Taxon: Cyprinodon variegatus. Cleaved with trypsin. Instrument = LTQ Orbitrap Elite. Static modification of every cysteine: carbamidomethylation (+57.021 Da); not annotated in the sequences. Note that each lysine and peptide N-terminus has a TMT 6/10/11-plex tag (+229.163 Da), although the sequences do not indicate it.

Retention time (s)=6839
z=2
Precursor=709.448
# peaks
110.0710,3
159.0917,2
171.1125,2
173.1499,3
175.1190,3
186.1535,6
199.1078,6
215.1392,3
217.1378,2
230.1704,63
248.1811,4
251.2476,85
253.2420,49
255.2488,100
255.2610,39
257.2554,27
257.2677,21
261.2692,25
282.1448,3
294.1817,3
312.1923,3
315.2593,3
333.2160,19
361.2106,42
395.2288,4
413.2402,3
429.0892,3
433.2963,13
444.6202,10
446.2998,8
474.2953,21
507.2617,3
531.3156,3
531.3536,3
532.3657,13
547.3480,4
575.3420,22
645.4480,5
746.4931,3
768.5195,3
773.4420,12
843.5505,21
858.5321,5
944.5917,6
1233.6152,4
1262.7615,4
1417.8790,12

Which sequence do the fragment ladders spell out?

Precursor (2+) at m/z 709.448: neutral mass 1416.881 Da.

The y ladder begins at 19.018 (water plus a proton) and is read from the C-terminus:
y2 433.2963: +414.2785 = possibly G + K(+229.16) (order not shown)
y3 532.3657: +99.0694 = V
y4 645.4480: +113.0823 = L/I
y5 746.4931: +101.0451 = T
y6 843.5505: +97.0574 = P
y7 944.5917: +101.0412 = T
From the last y ion up to MH+: 473.30 = possibly F + P, or L/I + M, after taking off the terminal +229.16 (order not shown)

b series, N-terminal residue first, counted from a proton (1.007):
b1 361.2106: +360.2033 = M with the terminal +229.16
b2 474.2953: +113.0847 = L/I
b3 575.3420: +101.0467 = T
b5 773.4420: +198.1000 = possibly P + T (order not shown)

Reading, N- to C-terminus: MLTPTLV(414.2785 Da) (unresolved stretches are given as masses). Any L could be I.

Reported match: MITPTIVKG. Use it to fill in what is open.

K(tmt)G accounts for the 414.2785 gap (calc. 414.279).
Its calculated mass is 1416.878 Da, and the precursor gives 1416.881.

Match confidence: confident
Interpreted peaks: tag ion = 230.17, internal-ITP-18 = 294.18, internal-ITP = 312.19, a1 = 333.22, b1 = 361.21, internal-ITPT = 413.24, y2 = 433.30, a2 = 446.30, b2 = 474.30, y3 = 532.37, a3 = 547.35, b3 = 575.34, y4 = 645.45, y5 = 746.49, internal-PTIVK = 768.52, b5 = 773.44, y6 = 843.55, y7 = 944.59, p = 1417.88